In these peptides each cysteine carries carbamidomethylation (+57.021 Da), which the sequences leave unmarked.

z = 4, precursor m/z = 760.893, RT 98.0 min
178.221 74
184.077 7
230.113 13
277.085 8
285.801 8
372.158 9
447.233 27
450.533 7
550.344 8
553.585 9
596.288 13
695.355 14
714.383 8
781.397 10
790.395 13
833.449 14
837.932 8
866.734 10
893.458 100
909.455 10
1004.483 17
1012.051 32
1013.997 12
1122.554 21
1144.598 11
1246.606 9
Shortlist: {"EM[+15.9949]LK[+114.0429]LLDFGSLSNLQVTQPTVGMNFK": 0.60, "another sequence or form": 0.40}
Neutral mass: 3039.543 Da
Labelled peaks: internal TQ at 230.11; b2 at 277.09; b3-H2O at 372.16; y8++ at 447.23; y5 at 596.29; y6 at 695.36; b14-NH3++ at 837.93; y8 at 893.46; y9-NH3 at 1004.48; y10 at 1122.55; b10-H2O at 1246.61

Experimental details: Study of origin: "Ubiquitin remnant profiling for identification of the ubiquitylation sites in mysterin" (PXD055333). Source species: Homo sapiens. Sample details: strain: HEK293T; material: cells; extract: K-ε-GG ubiquitin remnant peptide enrichment. Digestion was done with trypsin. Fragmentation: HCD; instrument: Orbitrap Fusion Lumos.